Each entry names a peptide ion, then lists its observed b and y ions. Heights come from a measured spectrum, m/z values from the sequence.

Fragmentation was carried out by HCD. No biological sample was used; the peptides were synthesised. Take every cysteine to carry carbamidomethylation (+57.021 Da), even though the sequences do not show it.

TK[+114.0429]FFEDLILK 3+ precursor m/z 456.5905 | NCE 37
147.113 22 y1
260.197 100 y2
344.193 5 b2
373.281 6 y3
486.365 4 y4
491.261 8 b3
601.392 6 y5
638.330 2 b4
730.435 4 y6
877.503 2 y7

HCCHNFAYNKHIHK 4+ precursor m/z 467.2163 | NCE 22
147.113 44 y1
267.661 47 y4++
284.172 19 y2
298.097 91 b2
355.118 93 b5++
397.256 21 y3
428.652 33 b6++
464.171 47 b7++
490.536 20 b11+++
505.780 33 y8++
534.315 26 y4
545.703 32 b8++
573.917 100 b13+++
576.933 50 y13+++
579.314 59 y9++
602.724 26 b9++
636.336 73 y10++
666.772 55 b10++

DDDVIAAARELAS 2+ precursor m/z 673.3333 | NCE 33
106.050 3 y1
177.087 6 y2
231.061 18 b2
346.088 100 b3
445.157 33 b4
558.241 5 b5
575.315 6 y5
629.278 2 b6
646.352 16 y6
717.389 28 y7
788.426 66 y8
901.510 49 y9
927.453 2 b9
1000.579 4 y10
1056.496 12 b10
1115.605 2 y11
1169.580 6 b11
1240.617 1 b12

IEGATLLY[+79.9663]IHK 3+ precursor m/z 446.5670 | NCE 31
147.113 11 y1
243.134 16 b2
284.172 26 y2
300.155 3 b3
320.646 2 y4++
371.193 2 b4
377.188 5 y5++
397.256 13 y3
433.730 10 y6++
472.240 6 b5
484.254 8 y7++
548.284 6 y9++
640.285 72 y4
753.370 100 y5
866.454 36 y6
967.501 17 y7

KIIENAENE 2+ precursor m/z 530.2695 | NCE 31
148.060 100 y1
242.186 46 b2
262.103 86 y2
335.200 5 b6++
355.270 14 b3
391.146 8 y3
399.721 11 b7++
462.183 5 y4
484.313 29 b4
576.226 5 y5
598.356 16 b5
669.393 33 b6
798.436 51 b7
818.353 7 y7
912.479 30 b8

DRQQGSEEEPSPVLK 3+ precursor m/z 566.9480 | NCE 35
147.113 10 y1
260.197 19 y2
272.135 9 b2
293.141 3 b5++
320.705 28 y6++
336.657 1 b6++
359.265 3 y3
400.194 11 b3
456.318 48 y4
465.699 1 b8++
528.253 22 b4
543.350 20 y5
585.274 25 b5
640.403 100 y6
672.306 26 b6
769.445 8 y7
801.349 44 b7
898.488 12 y8
930.391 38 b8
1027.531 3 y9
1059.434 14 b9